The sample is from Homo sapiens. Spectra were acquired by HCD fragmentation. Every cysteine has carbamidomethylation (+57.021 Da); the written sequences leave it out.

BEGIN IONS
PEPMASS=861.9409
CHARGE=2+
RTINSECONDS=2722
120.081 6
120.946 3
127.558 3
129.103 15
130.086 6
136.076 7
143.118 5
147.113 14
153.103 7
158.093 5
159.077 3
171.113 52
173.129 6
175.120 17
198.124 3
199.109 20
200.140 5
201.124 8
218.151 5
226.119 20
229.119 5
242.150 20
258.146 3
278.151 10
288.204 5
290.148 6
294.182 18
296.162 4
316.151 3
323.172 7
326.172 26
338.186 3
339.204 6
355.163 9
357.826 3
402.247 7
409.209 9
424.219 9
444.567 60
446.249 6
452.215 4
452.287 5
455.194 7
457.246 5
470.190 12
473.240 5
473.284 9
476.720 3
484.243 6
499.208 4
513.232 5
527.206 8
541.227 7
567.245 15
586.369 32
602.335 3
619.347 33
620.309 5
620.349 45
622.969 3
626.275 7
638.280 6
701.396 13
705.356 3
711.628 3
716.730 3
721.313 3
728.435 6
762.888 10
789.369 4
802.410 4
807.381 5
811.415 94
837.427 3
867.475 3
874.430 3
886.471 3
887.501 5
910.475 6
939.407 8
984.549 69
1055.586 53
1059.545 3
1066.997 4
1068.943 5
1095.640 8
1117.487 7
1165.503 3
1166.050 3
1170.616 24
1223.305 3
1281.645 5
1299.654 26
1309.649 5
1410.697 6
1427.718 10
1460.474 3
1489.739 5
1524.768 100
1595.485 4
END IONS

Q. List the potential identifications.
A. TPPQEDAPSVDIANIR - firm

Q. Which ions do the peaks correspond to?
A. y1-NH3 (158.093); a2 (171.113); y1 (175.120); int(PQ-CO) (198.124); b2 (199.109); int(DI-CO) (201.124); int(PQ) (226.119); int(DI) (229.119); b3-H2O (278.151); y2 (288.204); b3 (296.162); int(PPQ) (323.172); int(PQE) (355.163); y3 (402.247); b4 (424.219); int(PPQE) (452.215); int(PQED) (470.190); y4 (473.284); int(PQEDA) (541.227); int(PPQED) (567.245); y5 (586.369); int(PPQEDA) (638.280); y6 (701.396); y13-H2O^2+ (705.356); b7-H2O (721.313); y14^2+ (762.888); y15-H2O^2+ (802.410); y15^2+ (811.415); y8 (887.501); y9 (984.549); y10 (1055.586); y11 (1170.616); y12-H2O (1281.645); y12 (1299.654); y13-NH3 (1410.697); y13 (1427.718); y14 (1524.768)

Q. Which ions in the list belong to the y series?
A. y1, y2, y3, y4, y5, y6, y8, y9, y10, y11, y12, y13, y14 and y15.